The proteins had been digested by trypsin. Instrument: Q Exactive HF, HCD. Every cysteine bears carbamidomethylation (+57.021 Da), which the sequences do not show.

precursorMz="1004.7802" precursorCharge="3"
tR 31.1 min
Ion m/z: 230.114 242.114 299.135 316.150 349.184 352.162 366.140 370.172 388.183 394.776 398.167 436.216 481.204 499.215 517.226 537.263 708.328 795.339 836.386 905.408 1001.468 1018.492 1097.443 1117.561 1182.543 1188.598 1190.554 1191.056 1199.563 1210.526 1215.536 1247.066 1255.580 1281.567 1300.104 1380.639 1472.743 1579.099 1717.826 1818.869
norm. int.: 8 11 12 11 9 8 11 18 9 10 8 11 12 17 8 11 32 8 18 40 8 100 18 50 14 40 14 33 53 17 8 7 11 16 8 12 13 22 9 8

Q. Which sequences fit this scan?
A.
#1 GATSAEPGSSNHTNMGNLAVLS(ph)QGNTSSSR - 99%

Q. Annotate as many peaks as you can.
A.
m/z 230.114: b3
m/z 242.114: int PGS
m/z 299.135: b4-H2O
m/z 349.184: y3
m/z 370.172: b5-H2O
m/z 388.183: b5
m/z 436.216: y4
m/z 499.215: b6-H2O
m/z 517.226: b6
m/z 537.263: y5
m/z 708.328: y7
m/z 836.386: y8
m/z 905.408: y9-H3PO4
m/z 1018.492: y10-H3PO4
m/z 1117.561: y11-H3PO4
m/z 1188.598: y12-H3PO4
m/z 1199.563: y24-H3PO4++
m/z 1215.536: y11
m/z 1472.743: y15-H3PO4
m/z 1717.826: y17-H3PO4
m/z 1818.869: y18-H3PO4